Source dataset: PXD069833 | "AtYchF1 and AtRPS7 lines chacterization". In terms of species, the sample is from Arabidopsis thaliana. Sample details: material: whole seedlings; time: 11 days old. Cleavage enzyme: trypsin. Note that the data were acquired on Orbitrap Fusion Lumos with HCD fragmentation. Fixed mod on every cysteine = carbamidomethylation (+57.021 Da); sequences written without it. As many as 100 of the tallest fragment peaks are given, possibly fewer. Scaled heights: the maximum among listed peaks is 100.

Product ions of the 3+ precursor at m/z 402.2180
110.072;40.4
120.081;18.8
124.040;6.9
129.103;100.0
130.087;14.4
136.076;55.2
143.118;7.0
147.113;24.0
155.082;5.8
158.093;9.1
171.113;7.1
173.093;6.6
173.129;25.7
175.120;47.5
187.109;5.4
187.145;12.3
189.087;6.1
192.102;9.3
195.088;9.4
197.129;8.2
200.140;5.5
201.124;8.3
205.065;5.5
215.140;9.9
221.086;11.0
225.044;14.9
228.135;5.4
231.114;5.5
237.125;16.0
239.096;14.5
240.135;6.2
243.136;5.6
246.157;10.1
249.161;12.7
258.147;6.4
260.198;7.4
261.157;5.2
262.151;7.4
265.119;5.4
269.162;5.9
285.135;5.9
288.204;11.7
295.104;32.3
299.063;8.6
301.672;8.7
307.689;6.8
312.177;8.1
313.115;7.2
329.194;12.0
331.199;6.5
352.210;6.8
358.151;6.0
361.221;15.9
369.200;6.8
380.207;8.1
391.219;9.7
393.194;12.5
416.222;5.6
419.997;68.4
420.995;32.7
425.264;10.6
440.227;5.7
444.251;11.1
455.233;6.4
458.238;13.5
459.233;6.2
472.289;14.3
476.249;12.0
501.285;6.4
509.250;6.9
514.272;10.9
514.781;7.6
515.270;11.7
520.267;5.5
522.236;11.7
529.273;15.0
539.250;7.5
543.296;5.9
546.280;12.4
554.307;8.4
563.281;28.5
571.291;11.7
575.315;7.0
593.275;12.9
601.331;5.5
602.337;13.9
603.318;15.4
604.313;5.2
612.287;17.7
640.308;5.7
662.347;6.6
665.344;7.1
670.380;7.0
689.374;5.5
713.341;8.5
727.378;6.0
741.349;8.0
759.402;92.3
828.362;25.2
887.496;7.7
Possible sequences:
1. LGM[Oxidation]KPVSDVSR | secure
PTMs: oxidation on M3 | Molecular formula: C50H89N15O17S | Monoisotopic mass: 1203.6282 Da | Matched intensity: 22% | Bonds covered: 10 of 10 | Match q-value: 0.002 | Neutral mass: 1203.632 Da | Stretches of unproven order: none
Matched peaks:
a(2)	143.118
y(1)-17	158.093
b(2)	171.113
y(1)	175.120
y(2)	262.151
y(3)	361.221
y(7)^2	380.207
y(8)^2	444.251
y(4)-18	458.238
y(4)	476.249
y(9)-17^2	509.250
b(5)	543.296
y(10)^2	546.280
y(5)	563.281
y(6)	662.347
y(7)	759.402
y(8)	887.496